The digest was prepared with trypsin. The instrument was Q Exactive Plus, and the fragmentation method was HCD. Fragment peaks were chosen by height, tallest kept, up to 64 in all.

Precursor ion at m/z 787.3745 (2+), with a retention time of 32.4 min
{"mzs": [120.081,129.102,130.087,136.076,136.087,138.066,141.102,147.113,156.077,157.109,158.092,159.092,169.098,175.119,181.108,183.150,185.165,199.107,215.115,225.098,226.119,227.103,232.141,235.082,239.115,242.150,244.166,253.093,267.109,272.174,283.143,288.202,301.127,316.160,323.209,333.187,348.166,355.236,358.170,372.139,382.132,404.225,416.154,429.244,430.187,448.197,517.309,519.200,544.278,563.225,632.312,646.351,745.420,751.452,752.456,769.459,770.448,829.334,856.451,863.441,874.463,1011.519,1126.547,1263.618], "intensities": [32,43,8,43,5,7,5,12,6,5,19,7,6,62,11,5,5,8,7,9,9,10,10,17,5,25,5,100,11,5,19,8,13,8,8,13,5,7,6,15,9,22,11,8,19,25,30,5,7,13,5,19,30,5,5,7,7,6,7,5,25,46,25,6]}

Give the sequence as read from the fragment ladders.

The precursor ion (m/z 787.3745, charge 2+) has a neutral mass of 1572.734 Da.

y-ion series, C-terminus onward, starting at 19.018 (water plus a proton):
y1 175.119: +156.101 = R
y2 232.141: +57.022 = G
y3 333.187: +101.046 = T
y4 404.225: +71.038 = A
y5 517.309: +113.084 = L/I
y6 646.351: +129.042 = E
y7 745.420: +99.069 = V
y8 874.463: +129.043 = E
y9 1011.519: +137.056 = H
y10 1126.547: +115.028 = D
y11 1263.618: +137.071 = H
From: last y ion; to: whole peptide (MH+); difference: 310.12 = a gap (could be F + Y, in either order)

From a start of one proton (1.007), the b ions read from the N-terminal end:
b? 448.197: +447.190 = an unassigned stretch
b? 563.225: +115.028 = D
b? 829.334: +266.109 = a gap (could be E + H, in either order)

Together the steps give <310.12>HDHEVELATGR, with each open stretch written as its mass. L stands for leucine or isoleucine, which have the same mass.

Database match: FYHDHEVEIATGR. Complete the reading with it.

310.12 = FY (calculated 310.132)
The whole peptide comes to 1572.732 Da, against 1572.734 measured.

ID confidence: secure, 99%
Fragment assignments:
int HD 253.093
y1 175.119
y9 1011.519
immonium Y 136.076
immonium F 120.081
y5 517.309
y7 745.420
b3 448.197
y8 874.463
y10 1126.547
y4 404.225
b3-H2O 430.187
a2 283.143
y1-NH3 158.092
y6 646.351
b4 563.225
int YH 301.127
y3 333.187
int YHD 416.154
int HE 267.109
y2 232.141
int DHE 382.132
int HD-CO 225.098
y3-NH3 316.160
y8-H2O 856.451
y2-NH3 215.115
b6 829.334
y11 1263.618
y11²⁺ 632.312
y1-H2O 157.109
int HE-CO 239.115